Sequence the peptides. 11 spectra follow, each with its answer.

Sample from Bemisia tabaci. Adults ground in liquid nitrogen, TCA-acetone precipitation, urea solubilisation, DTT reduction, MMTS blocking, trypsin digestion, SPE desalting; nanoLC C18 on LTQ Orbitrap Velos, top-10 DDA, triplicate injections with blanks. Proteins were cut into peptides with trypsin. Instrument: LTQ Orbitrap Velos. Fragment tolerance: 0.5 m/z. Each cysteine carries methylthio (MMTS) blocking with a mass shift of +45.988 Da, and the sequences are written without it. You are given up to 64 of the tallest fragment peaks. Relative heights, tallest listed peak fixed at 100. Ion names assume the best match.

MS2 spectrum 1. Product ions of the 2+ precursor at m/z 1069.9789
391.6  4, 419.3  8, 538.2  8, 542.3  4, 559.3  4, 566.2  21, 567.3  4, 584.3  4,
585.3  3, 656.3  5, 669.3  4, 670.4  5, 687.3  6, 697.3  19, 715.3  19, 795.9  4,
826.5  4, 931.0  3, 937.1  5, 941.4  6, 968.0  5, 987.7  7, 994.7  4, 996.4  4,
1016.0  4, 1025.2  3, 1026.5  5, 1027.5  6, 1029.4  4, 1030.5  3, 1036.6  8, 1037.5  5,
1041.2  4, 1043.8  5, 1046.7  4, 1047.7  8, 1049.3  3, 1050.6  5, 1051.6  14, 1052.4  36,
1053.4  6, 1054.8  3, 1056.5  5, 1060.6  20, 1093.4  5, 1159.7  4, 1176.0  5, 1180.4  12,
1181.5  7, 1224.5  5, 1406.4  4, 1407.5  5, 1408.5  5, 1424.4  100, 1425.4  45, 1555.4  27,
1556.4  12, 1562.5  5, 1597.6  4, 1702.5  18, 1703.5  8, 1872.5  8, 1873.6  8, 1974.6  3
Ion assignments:
* 559.3 = y5
* 1093.4 = y9
* 1180.4 = y10
* 1424.4 = y12
* 1555.4 = y13
* 1702.5 = y14
* 1872.5 = y16
* 715.3 = b6
* 669.3 = y6-18
* 1406.4 = y12-18
* 1407.5 = y12-17
* 566.2 = b5-18
* 697.3 = b6-18
* 941.4 = b8-18
* 1562.5 = b13-18
* 1974.6 = b17-18
* 1060.6 = precursor-18^2
* 567.3 = b5-18 13C
* 1181.5 = y10 13C
* 1408.5 = y12-17 13C
* 1425.4 = y12 13C
* 1556.4 = y13 13C
* 1703.5 = y14 13C
* 1873.6 = y16 13C
Potential peptides:
1. EHGLFMPFSCQEQGQNLK, 90%
Modifications: only the fixed ones
Monoisotopic mass: 2137.9384 Da
Precursor error: +2.3 ppm
Organism: Bemisia tabaci

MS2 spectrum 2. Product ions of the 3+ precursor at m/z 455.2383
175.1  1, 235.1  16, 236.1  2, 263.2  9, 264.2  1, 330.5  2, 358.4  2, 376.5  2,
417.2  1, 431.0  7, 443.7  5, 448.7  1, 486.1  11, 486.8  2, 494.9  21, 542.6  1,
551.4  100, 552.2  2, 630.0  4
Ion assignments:
* 431.0 = y7^2
* 494.9 = y8^2
* 330.5 = y8^3
* 551.4 = y9^2
* 263.2 = b2
* 235.1 = a2
* 486.1 = b4-18 or y8-18^2
Potential peptides:
1. DFIQNHYVSLK, 90%
Modifications: none
Monoisotopic mass: 1362.6932 Da
Precursor error: -0.1 ppm
Organism: Bemisia tabaci

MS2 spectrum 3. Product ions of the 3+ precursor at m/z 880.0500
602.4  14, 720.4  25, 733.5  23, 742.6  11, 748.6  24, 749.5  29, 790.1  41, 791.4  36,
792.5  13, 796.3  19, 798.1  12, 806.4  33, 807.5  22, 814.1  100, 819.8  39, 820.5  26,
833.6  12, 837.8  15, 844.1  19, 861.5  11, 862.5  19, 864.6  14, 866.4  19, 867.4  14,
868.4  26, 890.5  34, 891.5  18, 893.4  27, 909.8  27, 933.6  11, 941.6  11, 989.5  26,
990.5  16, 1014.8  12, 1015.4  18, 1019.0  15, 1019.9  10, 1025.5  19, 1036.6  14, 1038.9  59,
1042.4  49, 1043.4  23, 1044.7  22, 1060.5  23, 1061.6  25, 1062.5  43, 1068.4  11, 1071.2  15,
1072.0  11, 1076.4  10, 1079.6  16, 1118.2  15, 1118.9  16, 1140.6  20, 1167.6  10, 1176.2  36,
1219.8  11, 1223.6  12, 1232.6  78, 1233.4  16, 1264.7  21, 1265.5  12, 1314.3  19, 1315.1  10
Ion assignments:
* 602.4 = y5
* 749.5 = y6
* 806.4 = y7
* 893.4 = y8
* 1042.4 = y9
* 1061.6 = y19^2
* 866.4 = b7
* 1019.0 = b18^2
* 1140.6 = b20^2
* 1176.2 = b21^2
* 1232.6 = b22^2
* 790.1 = b14-18^2
* 807.5 = y7 13C
* 867.4 = b7 13C
* 1043.4 = y9 13C
Potential peptides:
1. QFLQCAESQSDLSLCSGFNEAIR, 90%
Modifications: only the fixed ones
Monoisotopic mass: 2637.1332 Da
Precursor error: -1.9 ppm
Organism: Bemisia tabaci

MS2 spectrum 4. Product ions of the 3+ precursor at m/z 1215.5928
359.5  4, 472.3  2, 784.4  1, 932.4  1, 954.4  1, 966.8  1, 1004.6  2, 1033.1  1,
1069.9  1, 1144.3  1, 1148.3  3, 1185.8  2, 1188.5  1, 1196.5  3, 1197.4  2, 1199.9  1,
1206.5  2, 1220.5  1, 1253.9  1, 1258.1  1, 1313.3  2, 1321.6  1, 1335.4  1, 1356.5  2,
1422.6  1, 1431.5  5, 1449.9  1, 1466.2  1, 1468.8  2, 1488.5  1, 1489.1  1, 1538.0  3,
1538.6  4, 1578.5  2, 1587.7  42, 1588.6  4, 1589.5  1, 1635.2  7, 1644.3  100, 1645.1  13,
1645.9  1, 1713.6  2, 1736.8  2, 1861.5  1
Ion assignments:
* 359.5 = y3
* 472.3 = y4
* 1004.6 = y9
* 1431.5 = b26^2
* 1538.0 = b28^2
* 1587.7 = b29^2
* 1644.3 = b30^2
Potential peptides:
1. DRFPNAILATEEDAAVFAMNVYSDGYNVVIPSR, 90%
Modifications: none
Monoisotopic mass: 3643.7617 Da
Precursor error: -1.4 ppm
Organism: Bemisia tabaci

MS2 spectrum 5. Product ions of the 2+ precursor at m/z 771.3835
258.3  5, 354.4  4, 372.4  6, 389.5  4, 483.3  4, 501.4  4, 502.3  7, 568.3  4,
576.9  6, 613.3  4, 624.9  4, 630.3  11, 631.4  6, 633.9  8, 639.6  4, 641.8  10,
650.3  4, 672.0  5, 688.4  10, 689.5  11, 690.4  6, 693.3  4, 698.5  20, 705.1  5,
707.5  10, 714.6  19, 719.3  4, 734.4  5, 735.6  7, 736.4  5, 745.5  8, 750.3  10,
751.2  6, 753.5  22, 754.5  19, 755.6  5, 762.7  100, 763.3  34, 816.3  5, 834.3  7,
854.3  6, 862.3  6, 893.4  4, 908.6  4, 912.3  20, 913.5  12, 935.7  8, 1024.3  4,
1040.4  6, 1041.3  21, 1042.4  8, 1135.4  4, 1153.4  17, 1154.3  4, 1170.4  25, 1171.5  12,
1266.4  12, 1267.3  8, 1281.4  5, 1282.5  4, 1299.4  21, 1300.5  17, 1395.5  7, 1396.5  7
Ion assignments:
* 688.4 = y5
* 912.3 = y7
* 1041.3 = y8
* 1170.4 = y9
* 1299.4 = y10
* 650.3 = y10^2
* 630.3 = b5
* 854.3 = b7
* 1040.4 = b8
* 1153.4 = b9
* 1266.4 = b10
* 633.9 = b10^2
* 1395.5 = b11
* 1024.3 = y8-17
* 1281.4 = y10-18
* 1135.4 = b9-18
* 763.3 = precursor-17^2
* 913.5 = y7 13C
* 1042.4 = y8 13C
* 1154.3 = b9 13C
* 1171.5 = y9 13C
* 1267.3 = b10 13C
* 1300.5 = y10 13C
* 1396.5 = b11 13C
Potential peptides:
1. NKEEEHSWLLEK, 99%
Modifications: none
Monoisotopic mass: 1540.7522 Da
Precursor error: +0.2 ppm
Organism: Bemisia tabaci

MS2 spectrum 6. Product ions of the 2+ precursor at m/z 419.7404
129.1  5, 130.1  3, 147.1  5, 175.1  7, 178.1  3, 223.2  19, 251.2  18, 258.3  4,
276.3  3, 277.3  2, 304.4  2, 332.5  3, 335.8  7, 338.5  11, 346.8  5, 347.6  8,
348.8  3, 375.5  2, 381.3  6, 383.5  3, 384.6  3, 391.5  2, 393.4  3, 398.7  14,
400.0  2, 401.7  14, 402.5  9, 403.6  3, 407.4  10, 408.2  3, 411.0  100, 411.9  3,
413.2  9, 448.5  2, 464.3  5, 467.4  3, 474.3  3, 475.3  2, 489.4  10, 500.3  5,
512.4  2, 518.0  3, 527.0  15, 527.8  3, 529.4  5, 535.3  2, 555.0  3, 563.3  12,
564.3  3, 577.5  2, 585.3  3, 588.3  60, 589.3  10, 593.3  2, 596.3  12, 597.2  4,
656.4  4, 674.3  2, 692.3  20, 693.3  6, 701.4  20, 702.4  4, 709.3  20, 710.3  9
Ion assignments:
* 147.1 = y1
* 276.3 = y2
* 588.3 = y5
* 701.4 = y6
* 251.2 = b2
* 464.3 = b4
* 563.3 = b5
* 692.3 = b6
* 129.1 = y1-18
* 674.3 = b6-18
* 223.2 = a2
* 535.3 = a5
* 411.0 = precursor-18^2
* 564.3 = b5 13C
* 589.3 = y5 13C
* 693.3 = b6 13C
* 702.4 = y6 13C
Potential peptides:
1. HIVNVEK, 90%
Modifications: none
Monoisotopic mass: 837.4709 Da
Precursor error: -5.5 ppm
Organism: Bemisia tabaci

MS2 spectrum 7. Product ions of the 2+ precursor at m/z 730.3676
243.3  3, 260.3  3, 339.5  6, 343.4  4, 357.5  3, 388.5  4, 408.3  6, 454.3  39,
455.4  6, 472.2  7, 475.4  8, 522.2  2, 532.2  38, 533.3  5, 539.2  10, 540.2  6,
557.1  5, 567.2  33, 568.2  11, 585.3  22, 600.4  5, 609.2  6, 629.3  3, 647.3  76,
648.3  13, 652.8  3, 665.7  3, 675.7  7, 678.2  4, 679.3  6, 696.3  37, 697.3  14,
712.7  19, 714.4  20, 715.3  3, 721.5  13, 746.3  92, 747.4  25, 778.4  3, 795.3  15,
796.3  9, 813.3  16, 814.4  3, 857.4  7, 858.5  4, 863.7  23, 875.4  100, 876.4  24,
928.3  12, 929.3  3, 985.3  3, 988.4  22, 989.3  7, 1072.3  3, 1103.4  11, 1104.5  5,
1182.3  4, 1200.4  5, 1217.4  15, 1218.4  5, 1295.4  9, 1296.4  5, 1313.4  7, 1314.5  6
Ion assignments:
* 260.3 = y2
* 475.4 = y4
* 532.2 = y5
* 647.3 = y6
* 746.3 = y7
* 875.4 = y8
* 988.4 = y9
* 1103.4 = y10
* 1217.4 = y11
* 609.2 = y11^2
* 472.2 = b4
* 585.3 = b5
* 714.4 = b6
* 813.3 = b7
* 928.3 = b8
* 985.3 = b9
* 1072.3 = b10
* 629.3 = y6-18
* 857.4 = y8-18
* 454.3 = b4-18
* 567.2 = b5-18
* 696.3 = b6-18
* 795.3 = b7-18
* 1182.3 = b11-18
* 1295.4 = b12-18
* 557.1 = a5
* 721.5 = precursor-18^2
* 455.4 = b4-18 13C
* 533.3 = y5 13C
* 648.3 = y6 13C
* 715.3 = b6 13C
* 747.4 = y7 13C
* 814.4 = b7 13C
* 876.4 = y8 13C
* 929.3 = b8 13C
* 989.3 = y9 13C
* 1104.5 = y10 13C
* 1218.4 = y11 13C
* 1296.4 = b12-18 13C
Potential peptides:
1. ELNDLEVDGSQIK, 99%
Modifications: none
Monoisotopic mass: 1458.7202 Da
Precursor error: +0.3 ppm
Organism: Bemisia tabaci

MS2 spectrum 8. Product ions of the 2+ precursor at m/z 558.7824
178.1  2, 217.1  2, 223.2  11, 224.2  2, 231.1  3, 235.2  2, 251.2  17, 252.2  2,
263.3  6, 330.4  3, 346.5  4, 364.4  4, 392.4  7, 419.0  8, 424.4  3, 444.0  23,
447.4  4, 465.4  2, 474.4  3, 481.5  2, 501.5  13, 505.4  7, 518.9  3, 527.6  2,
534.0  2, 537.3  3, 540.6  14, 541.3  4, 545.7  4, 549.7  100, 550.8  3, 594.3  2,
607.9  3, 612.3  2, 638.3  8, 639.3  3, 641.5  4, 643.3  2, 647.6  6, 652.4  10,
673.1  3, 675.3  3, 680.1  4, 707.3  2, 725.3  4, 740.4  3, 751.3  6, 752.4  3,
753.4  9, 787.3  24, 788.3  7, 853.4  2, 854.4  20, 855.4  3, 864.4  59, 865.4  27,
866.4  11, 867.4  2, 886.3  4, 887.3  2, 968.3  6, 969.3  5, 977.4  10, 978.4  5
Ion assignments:
* 392.4 = y4
* 505.4 = y5
* 652.4 = y6
* 753.4 = y7
* 854.4 = y8
* 263.3 = b2
* 612.3 = b5
* 725.3 = b6
* 217.1 = y2-17
* 594.3 = b5-18
* 707.3 = b6-18
* 235.2 = a2
* 549.7 = precursor-18^2
Potential peptides:
1. FDTTFLSASK, 99%
Modifications: none
Monoisotopic mass: 1115.5499 Da
Precursor error: +0.3 ppm
Organism: Bemisia tabaci

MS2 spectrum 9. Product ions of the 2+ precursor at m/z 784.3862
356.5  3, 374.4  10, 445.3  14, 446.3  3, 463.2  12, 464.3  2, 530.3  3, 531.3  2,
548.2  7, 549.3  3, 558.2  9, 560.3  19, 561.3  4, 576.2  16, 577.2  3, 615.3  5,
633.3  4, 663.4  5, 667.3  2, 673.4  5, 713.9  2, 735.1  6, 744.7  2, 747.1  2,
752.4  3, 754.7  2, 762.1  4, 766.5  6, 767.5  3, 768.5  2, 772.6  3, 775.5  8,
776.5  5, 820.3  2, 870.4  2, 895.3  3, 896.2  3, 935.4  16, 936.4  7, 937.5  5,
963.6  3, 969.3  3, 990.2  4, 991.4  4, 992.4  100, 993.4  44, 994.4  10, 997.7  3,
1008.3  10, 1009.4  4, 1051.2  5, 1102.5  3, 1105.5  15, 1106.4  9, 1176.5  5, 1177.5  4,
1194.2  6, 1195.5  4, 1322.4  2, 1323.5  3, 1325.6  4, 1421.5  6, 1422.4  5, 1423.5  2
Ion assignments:
* 374.4 = y3
* 560.3 = y4
* 673.4 = y5
* 935.4 = y7
* 992.4 = y8
* 1105.5 = y9
* 1325.6 = y11
* 663.4 = y11^2
* 463.2 = b4
* 576.2 = b5
* 633.3 = b6
* 895.3 = b8
* 1008.3 = b9
* 1322.4 = b11
* 445.3 = b4-18
* 558.2 = b5-18
* 615.3 = b6-18
* 762.1 = b7-18
* 990.2 = b9-18
* 548.2 = a5
* 446.3 = b4-18 13C
* 464.3 = b4 13C
* 561.3 = y4 13C
* 577.2 = b5 13C
* 936.4 = y7 13C
* 993.4 = y8 13C
* 1009.4 = b9 13C
* 1106.4 = y9 13C
* 1323.5 = b11 13C
Potential peptides:
1. ELCAIGFDLWQVK, 99%
Modifications: only the fixed ones
Monoisotopic mass: 1566.7575 Da
Precursor error: +0.2 ppm
Organism: Bemisia tabaci

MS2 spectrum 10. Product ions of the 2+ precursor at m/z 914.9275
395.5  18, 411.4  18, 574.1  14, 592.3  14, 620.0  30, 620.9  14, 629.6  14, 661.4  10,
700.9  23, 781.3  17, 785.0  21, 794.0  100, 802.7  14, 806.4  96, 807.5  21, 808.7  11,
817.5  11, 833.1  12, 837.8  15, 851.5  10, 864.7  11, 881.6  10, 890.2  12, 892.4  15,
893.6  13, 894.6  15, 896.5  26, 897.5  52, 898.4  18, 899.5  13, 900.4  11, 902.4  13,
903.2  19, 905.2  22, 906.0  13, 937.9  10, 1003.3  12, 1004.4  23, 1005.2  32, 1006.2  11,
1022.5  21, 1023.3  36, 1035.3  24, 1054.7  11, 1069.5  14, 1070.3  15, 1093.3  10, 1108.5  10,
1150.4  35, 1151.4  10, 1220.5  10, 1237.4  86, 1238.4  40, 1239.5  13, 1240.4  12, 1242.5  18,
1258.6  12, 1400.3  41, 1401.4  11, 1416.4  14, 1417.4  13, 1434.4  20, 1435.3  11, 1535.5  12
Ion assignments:
* 806.4 = y7
* 1035.3 = y9
* 1150.4 = y10
* 1237.4 = y11
* 1400.3 = y12
* 700.9 = y12^2
* 592.3 = b4
* 1023.3 = b8
* 1434.4 = b12
* 1535.5 = b13
* 574.1 = b4-18
* 890.2 = b7-18
* 1005.2 = b8-18
* 1416.4 = b12-18
* 794.0 = b6 or y13^2
* 807.5 = y7 13C
* 1151.4 = y10 13C
* 1238.4 = y11 13C
* 1401.4 = y12 13C
* 1435.3 = b12 13C
Potential peptides:
1. EIWYSDNDPSNLTFK, 99%
Modifications: none
Monoisotopic mass: 1827.8315 Da
Precursor error: +4.9 ppm
Organism: Bemisia tabaci

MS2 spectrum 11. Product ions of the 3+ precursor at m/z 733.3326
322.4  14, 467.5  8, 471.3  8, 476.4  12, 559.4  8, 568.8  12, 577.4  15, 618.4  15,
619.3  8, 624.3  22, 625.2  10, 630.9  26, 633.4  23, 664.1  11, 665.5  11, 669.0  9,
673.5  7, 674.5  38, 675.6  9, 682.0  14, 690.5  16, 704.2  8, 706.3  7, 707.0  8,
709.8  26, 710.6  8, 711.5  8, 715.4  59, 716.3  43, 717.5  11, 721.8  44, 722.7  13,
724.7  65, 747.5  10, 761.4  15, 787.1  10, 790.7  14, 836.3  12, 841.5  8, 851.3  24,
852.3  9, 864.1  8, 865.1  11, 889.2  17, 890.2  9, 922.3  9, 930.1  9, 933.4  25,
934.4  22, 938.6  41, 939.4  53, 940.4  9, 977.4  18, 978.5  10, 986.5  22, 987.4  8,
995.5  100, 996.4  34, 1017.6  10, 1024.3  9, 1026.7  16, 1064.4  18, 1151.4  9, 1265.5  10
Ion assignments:
* 618.4 = y5
* 747.5 = y6
* 933.4 = y7
* 467.5 = y7^2
* 630.9 = y10^2
* 674.5 = y11^2
* 939.4 = y15^2
* 995.5 = y16^2
* 664.1 = y16^3
* 1064.4 = y17^2
* 709.8 = y17^3
* 471.3 = b4
* 851.3 = b7
* 568.8 = b10^2
* 1265.5 = b11
* 633.4 = b11^2
* 790.7 = b13^2
* 841.5 = b14^2
* 1026.7 = b17^2
* 624.3 = b11-18^2
* 619.3 = y5 13C
* 852.3 = b7 13C
Potential peptides:
1. AHICHQDSPTEWETLKEK, 90%
Modifications: only the fixed ones
Monoisotopic mass: 2196.9932 Da
Precursor error: -7.8 ppm
Organism: Bemisia tabaci